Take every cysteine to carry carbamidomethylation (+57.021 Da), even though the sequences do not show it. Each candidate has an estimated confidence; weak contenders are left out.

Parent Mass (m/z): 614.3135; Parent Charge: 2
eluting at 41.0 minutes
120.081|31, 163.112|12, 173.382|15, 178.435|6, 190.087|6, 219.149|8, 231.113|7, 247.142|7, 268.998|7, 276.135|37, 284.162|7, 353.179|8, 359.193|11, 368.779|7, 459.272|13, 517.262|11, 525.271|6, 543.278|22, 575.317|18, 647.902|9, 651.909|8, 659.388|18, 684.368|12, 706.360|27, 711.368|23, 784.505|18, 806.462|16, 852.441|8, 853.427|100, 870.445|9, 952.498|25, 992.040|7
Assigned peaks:
  575.317 y(5)
  706.360 y(6) +M
  853.427 y(7) +F
  952.498 y(8) +V
  276.135 b(3) +GAF
  120.081 F immonium
Interpretation: GAFVFMTDLAR, 0.90
Calculated monoisotopic mass: 1226.6118 Da | Precursor mass error: +0.5 ppm | Explained intensity: 46% | Cleavages seen: 4 of 10 | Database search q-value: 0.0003 | Protein: Hypoxanthine phosphoribosyltransferase (hpt, A0A0D8FUN1) | Position in protein: 48-58 | Species: Ferrimicrobium acidiphilum | Precursor neutral mass: 1226.612 Da | Residues whose order the peaks leave open: G1-F3, T7-R11

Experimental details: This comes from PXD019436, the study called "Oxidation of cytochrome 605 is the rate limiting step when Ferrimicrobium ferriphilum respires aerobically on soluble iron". Origin (species): Ferrimicrobium acidiphilum DSM 19497. Sample conditions: strain: DSM 19497; material: cells. Peptides were produced with trypsin as the protease. Spectra were acquired by HCD fragmentation; the instrument was Orbitrap Fusion.